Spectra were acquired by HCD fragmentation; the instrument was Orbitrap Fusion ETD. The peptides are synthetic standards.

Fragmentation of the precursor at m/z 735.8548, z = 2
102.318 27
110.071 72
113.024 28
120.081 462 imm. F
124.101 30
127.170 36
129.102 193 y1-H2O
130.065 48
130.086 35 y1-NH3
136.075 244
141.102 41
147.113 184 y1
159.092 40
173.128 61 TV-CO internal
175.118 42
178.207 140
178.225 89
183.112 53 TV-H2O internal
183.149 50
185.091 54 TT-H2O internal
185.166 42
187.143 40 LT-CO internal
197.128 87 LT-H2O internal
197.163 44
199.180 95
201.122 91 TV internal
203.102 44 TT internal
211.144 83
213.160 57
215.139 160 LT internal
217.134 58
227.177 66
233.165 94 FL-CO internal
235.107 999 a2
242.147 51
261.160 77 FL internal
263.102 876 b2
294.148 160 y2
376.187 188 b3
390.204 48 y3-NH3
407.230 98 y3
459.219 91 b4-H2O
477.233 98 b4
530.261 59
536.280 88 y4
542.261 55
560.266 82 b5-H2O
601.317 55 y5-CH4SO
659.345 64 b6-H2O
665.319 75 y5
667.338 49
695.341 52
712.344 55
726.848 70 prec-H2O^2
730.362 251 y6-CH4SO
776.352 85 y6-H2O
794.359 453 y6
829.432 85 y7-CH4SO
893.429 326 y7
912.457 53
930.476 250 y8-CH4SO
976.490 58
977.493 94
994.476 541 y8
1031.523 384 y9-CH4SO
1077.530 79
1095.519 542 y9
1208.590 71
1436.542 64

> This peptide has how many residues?
The peptide has 12 residues.

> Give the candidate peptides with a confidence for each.
DFLTTVEEELM[Oxidation]K
Match probability: 99%
Alternative assignments: nothing close

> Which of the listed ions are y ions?
y1, y2, y3, y4, y5, y6, y7, y8 and y9.

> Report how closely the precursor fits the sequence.
The computed m/z is 735.8553; the error is therefore -0.6 ppm.

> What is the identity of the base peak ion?
Peak m/z 235.107 -> a2: the first 2 residues (DF), charge 1+, minus CO.